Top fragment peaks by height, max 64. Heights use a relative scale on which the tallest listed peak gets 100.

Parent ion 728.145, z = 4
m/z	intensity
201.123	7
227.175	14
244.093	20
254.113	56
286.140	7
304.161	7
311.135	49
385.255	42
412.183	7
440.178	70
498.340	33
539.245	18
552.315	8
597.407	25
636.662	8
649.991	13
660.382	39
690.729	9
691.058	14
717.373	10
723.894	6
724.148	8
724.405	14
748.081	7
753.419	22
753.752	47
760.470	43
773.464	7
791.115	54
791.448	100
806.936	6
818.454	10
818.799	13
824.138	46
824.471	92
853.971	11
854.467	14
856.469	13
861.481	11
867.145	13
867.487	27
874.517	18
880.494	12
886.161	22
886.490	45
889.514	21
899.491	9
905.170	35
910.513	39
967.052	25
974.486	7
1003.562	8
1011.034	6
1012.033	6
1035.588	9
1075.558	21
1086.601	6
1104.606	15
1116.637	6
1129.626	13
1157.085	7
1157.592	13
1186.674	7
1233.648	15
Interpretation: VN[Ammonia-loss]GGEVLSTHIIARPHENLEYVLPIR
Reliability: moderate, 70%
Other possibilities: n/a
Peak annotations: 791.448 is y20(3+)+i | 824.471 is y21(3+)+i | 440.178 is b5 | 254.113 is b3 | 791.115 is y20(3+) | 311.135 is b4 | 753.752 is y19(3+)+i | 824.138 is y21(3+) | 886.490 is y23(3+)+i | 760.470 is y6 | 385.255 is y3 | 910.513 is y15(2+) | 905.170 is y24(3+) | 498.340 is y4 | 867.487 is y22(3+)+i | 597.407 is y5 | 967.052 is y16(2+) | 753.419 is y19(3+) | 886.161 is y23(3+) | 889.514 is y7 | 1075.558 is b20(2+) | 244.093 is int(EN) | 539.245 is b6 | 854.467 is y14(2+)+i | 227.175 is int(II) | 724.405 is y18(3+) | 691.058 is y17(3+)+i | 867.145 is y22(3+) | 1157.592 is b21(2+)+i | 1129.626 is y19(2+) | 853.971 is y14(2+) | 717.373 is b20(3+) | 818.454 is y13(2+) | 690.729 is y17(3+) | 1035.588 is y17(2+) | 724.148 is parent-17(4+)+i | 636.662 is b18(3+) | 201.123 is int(LS) | 412.183 is a5 | 1157.085 is b21(2+) | 286.140 is int(GEV) | 1116.637 is y9 | 723.894 is parent-17(4+) | 1011.034 is b19(2+)

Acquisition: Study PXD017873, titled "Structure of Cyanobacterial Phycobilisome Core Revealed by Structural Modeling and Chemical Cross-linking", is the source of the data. Sample: Synechocystis sp. PCC 6803 substr. GT-S. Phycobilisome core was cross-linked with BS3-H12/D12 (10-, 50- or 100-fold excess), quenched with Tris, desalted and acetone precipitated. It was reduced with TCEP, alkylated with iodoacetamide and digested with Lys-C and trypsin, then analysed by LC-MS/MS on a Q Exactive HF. Conditions of this sample: treatment: BS3 chemical cross-linking. Proteolysis was carried out with trypsin. Spectrometer: Q Exactive HF.